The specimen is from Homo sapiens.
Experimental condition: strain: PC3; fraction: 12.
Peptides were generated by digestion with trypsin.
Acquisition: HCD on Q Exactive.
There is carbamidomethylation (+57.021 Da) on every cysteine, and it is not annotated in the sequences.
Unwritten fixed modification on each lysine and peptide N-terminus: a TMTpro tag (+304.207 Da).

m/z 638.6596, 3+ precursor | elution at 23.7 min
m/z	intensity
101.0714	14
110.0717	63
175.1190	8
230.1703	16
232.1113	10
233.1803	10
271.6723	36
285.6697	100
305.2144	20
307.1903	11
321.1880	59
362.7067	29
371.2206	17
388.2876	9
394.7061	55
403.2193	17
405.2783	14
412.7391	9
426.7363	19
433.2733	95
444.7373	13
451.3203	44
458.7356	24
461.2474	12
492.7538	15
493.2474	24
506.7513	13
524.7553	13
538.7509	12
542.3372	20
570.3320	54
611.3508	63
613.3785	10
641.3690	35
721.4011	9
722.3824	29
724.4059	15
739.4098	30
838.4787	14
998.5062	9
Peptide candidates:
1) QHAM[Oxidation]QCVQCK - high
PTMs: oxidation on M4
Formula: C66[13C]14H134N20[15N]4O23S3
Mass error: +0.1 ppm
Intensity explained: 74%
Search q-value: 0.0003
Protein's organism: Homo sapiens
Stretches of unproven order: none
Peak labels:
101.0714	14	immonium Q
110.0717	63	immonium H
175.1190	8	none
230.1703	16	none
232.1113	10	none
233.1803	10	none
271.6723	36	none
285.6697	100	b2++
305.2144	20	tag ion
307.1903	11	none
321.1880	59	b3++
362.7067	29	none
371.2206	17	none
388.2876	9	none
394.7061	55	b4++
403.2193	17	none
405.2783	14	a1
412.7391	9	none
426.7363	19	none
433.2733	95	b1
444.7373	13	none
451.3203	44	y1
458.7356	24	b5++
461.2474	12	none
492.7538	15	none
493.2474	24	none
506.7513	13	none
524.7553	13	none
538.7509	12	b6++
542.3372	20	a2
570.3320	54	b2
611.3508	63	y2
613.3785	10	a3
641.3690	35	b3
721.4011	9	y3-H2O
722.3824	29	y3-NH3
724.4059	15	b4-CH4SO
739.4098	30	y3
838.4787	14	y4
998.5062	9	y5